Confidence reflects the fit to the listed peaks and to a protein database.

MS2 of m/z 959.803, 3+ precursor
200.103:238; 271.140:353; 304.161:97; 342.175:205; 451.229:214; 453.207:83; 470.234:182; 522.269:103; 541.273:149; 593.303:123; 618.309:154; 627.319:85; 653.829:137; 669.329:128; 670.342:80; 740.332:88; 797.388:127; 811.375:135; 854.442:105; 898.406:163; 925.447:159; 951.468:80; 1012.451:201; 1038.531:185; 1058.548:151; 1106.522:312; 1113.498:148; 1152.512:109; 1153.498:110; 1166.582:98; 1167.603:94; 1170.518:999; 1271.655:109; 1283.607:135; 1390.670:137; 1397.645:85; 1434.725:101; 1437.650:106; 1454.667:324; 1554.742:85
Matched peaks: 304.161 is y2 +ER; 451.229 is y3 +F; 522.269 is y4 +A; 593.303 is y5 +A; 740.332 is y6 +M(ox); 811.375 is y7 +A; 898.406 is y8 +S; 1012.451 is y9 +N; 1113.498 is y10 +T; 1170.518 is y11 +G; 1283.607 is y12 +I; 1397.645 is y13 +N; 1454.667 is y14 +G; 200.103 is b2 +AQ; 271.140 is b3 +A; 342.175 is b4 +A; 470.234 is b5 +Q; 541.273 is b6 +A; 669.329 is b7 +Q; 797.388 is b8 +Q; 925.447 is b9 +Q; 1038.531 is b10 +L; 1166.582 is b11 +Q; 1106.522 is y11-CH4SO; 1152.512 is y11-H2O; 1153.498 is y11-NH3; 1390.670 is y14-CH4SO; 1437.650 is y14-NH3; 453.207 is b5-NH3
Proposed sequence: AQAAQAQQQLQSAVGNIGTNSAM(ox)AAFER [high, 99%]
Modified residues: oxidation on M23 | Elemental formula: C118H193N39O43S | Explained intensity: 82% | Neutral mass: 2876.387 Da

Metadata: Sample conditions: organism: Synechococcus; treatment: cyanophage infection. Protein digestion was performed with trypsin. The peptide ions were fragmented by HCD; the mass spectrometer was Q Exactive.